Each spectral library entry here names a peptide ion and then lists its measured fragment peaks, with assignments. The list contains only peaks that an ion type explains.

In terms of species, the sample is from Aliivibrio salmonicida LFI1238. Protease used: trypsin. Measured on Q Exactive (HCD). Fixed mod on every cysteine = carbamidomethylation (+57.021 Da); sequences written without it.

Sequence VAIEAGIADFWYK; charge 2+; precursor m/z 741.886
120.0810: 37 = imm(F)
129.1024: 29 = y1-H2O
130.0864: 14 = y1-NH3
136.0757: 39 = imm(Y)
143.1179: 55 = a2
147.1128: 25 = y1
157.1335: 31 = internal-AI-CO
159.0916: 23 = imm(W)
171.1128: 100 = b2
173.0920: 6 = internal-EA-CO
185.1284: 26 = internal-AI
201.0870: 11 = internal-EA
215.1390: 42 = internal-IE-CO
242.1498: 12 = internal-AGI
243.1339: 49 = internal-IE
258.1084: 6 = internal-EAG
284.1967: 26 = b3
300.1554: 18 = internal-IAD
310.1760: 32 = y2
314.1710: 24 = internal-AIE
334.1390: 7 = internal-ADF
334.1553: 9 = internal-FW
371.1923: 18 = internal-IEAG
385.2080: 10 = internal-AIEA
385.2433: 5 = a4
413.2391: 10 = b4
496.2544: 27 = y3
541.2997: 6 = b6
643.3231: 27 = y4
758.3490: 15 = y5
829.3875: 28 = y6
942.4706: 9 = y7
999.4933: 38 = y8
1070.5298: 34 = y9
1199.5729: 18 = y10
Probability correct: 99%